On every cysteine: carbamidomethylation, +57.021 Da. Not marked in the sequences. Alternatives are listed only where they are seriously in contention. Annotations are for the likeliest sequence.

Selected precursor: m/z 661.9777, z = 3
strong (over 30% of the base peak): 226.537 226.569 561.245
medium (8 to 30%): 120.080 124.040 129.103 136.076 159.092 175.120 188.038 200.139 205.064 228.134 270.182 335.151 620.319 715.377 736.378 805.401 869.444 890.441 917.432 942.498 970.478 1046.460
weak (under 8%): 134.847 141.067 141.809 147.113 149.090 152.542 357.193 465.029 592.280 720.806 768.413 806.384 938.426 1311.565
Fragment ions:
175.12,y1 +R
335.15,y2 +C
561.25,y4 +PE
917.43,y7 +GWL
1046.46,y8 +E
592.28,y9^2+ +H
1311.57,y10 +Q
890.44,y14^2+
205.06,b2 +GM[+15.9949]
141.07,b2-CH4SO
357.19,int(GWL)
159.09,imm W
Leading candidate: GM[+15.9949]INIQQHEGWLPECR (confidence 99%)
Modifications: oxidation on M2 | Chemical formula: C84H130N26O26S2 | Precursor error: +1.1 ppm | Cleavages seen: 8 of 15 | Observed mass: 1982.911 Da | Residues the ladder does not order: G1-M2, I3-Q6, G10-L12, P13-E14

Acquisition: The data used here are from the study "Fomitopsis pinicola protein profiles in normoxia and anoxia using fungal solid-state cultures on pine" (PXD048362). The sample was prepared from Fomitopsis pinicola. enzyme=trypsin. Spectra from Orbitrap Exploris 480.